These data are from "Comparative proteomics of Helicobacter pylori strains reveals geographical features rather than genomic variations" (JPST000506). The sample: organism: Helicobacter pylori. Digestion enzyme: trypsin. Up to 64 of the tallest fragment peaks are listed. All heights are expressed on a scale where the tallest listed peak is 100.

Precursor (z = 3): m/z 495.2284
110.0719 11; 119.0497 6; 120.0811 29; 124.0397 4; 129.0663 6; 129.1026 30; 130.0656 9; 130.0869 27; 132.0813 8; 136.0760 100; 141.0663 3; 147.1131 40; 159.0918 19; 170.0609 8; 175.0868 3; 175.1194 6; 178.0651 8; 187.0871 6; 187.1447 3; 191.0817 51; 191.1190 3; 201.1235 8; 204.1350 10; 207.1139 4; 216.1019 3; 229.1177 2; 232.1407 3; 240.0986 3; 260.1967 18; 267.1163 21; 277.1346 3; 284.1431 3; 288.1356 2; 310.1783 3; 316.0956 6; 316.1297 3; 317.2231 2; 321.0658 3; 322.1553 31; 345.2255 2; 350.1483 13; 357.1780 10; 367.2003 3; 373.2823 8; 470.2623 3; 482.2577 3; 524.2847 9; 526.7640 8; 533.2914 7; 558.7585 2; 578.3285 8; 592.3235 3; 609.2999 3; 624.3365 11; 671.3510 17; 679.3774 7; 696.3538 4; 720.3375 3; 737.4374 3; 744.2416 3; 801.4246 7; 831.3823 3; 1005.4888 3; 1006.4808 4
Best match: YWEGM(ox)GM(ox)SHIIK (near certain, 98%)
PTMs: oxidation on M5 and oxidation on M7; Elemental formula: C66H98N16O19S2; Calculated mass: 1482.6636 Da; Error: -0.1 ppm; Matched intensity: 48%; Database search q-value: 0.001; Measured neutral mass: 1482.663 Da; Order not shown by the fragments: Y1-W2, G4-M5, G6-H9
Ions assigned: 110.0719 (imm(H)) | 129.1026 (y1-H2O) | 130.0869 (y1-NH3) | 136.0760 (imm(Y)) | 147.1131 (y1) | 159.0918 (imm(W)) | 187.1447 (y3++) | 260.1967 (y2) | 288.1356 (internal WE-CO) | 316.1297 (internal WE) | 322.1553 (a2) | 350.1483 (b2) | 373.2823 (y3) | 558.7585 (y10-H2O++) | 801.4246 (y7) | 1005.4888 (y9)